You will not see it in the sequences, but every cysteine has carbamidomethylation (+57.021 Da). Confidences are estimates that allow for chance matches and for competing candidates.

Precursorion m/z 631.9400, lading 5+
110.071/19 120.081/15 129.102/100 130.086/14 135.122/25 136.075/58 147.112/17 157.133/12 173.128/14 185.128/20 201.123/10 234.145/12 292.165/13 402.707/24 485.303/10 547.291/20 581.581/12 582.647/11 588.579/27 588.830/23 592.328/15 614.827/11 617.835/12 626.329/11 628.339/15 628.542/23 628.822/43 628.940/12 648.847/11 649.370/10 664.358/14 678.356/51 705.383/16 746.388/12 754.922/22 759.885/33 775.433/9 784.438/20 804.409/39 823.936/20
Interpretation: RSRKESYSVYVYKVLKQVHPDTGISSK isolated at M+1
Estimated confidence: 80%
Other contenders: RSRKESYSVYVYKVLKQ[+0.9840]VHPDTGISSK (10%)
Annotation (first sequence): [(129.102, "y1-H2O+"), (136.075, "imm. Y"), (678.356, "b11++"), (628.822, "b10++"), (804.409, "y8+"), (759.885, "b12++"), (402.707, "y8++"), (628.542, "p-NH3^5 13C"), (754.922, "y14++"), (547.291, "b9++"), (823.936, "b13++"), (784.438, "b19+++"), (110.071, "imm. H"), (147.112, "y1+"), (705.383, "y13++"), (592.328, "y6+"), (628.339, "p-NH3^5"), (130.086, "y1-NH3+"), (173.128, "internal IS-CO"), (292.165, "internal YK"), (234.145, "y2+"), (648.847, "y12++"), (582.647, "b14+++"), (201.123, "internal IS")]

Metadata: The analysed material came from Homo sapiens. The proteins were cleaved with trypsin. Fragmentation | HCD.